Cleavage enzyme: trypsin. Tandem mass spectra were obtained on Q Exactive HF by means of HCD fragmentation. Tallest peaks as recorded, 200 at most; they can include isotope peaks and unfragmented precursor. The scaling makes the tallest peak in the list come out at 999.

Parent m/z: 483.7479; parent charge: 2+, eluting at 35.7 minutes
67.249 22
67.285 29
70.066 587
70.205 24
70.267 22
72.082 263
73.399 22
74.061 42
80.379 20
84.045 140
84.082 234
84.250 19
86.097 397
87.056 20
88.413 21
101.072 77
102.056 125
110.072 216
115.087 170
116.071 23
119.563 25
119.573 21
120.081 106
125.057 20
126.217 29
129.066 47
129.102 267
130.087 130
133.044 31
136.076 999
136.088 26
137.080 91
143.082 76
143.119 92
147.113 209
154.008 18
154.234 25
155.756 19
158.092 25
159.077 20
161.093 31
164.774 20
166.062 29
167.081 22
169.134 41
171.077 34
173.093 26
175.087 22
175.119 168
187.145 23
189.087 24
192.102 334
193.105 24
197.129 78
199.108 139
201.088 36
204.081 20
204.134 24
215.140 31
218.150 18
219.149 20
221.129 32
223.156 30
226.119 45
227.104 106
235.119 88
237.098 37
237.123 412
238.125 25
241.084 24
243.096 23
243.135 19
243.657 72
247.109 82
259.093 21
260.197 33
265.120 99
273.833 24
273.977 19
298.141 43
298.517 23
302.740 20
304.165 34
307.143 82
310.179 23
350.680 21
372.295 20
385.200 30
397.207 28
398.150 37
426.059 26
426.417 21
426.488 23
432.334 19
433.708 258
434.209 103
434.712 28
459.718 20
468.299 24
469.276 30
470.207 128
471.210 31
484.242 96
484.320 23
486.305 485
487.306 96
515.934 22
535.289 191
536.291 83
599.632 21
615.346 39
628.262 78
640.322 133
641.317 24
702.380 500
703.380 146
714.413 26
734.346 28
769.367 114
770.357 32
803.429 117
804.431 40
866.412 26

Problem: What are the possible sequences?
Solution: YTSEPTLR
Estimated probability: 99%
Lower-ranked matches: none close

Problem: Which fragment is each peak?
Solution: 175.12 y1 +R, 486.31 y4 +PTL, 243.66 y4^2, 615.35 y5 +E, 702.38 y6 +S, 803.43 y7 +T, 265.12 b2 +YT, 158.09 y1-17, 468.30 y4-18, 469.28 y4-17, 247.11 b2-18, 237.12 a2, 161.09 internal TS-28, 171.08 internal TS-18, 187.15 internal TL-28, 189.09 internal TS, 197.13 internal TL-18, 199.11 internal PT, 215.14 internal TL, 227.10 internal EP, 70.07 imm P, 74.06 imm T, 84.05 imm E-18, 86.10 imm L/I, 102.06 imm E, 136.08 imm Y, 137.08 imm Y isotope, 238.13 a2 isotope, 487.31 y4 isotope, 703.38 y6 isotope, 804.43 y7 isotope

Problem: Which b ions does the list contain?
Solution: b2.

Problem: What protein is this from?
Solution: Limpet, isoform K (Lmpt, Q7KUQ6), residues 554 to 561.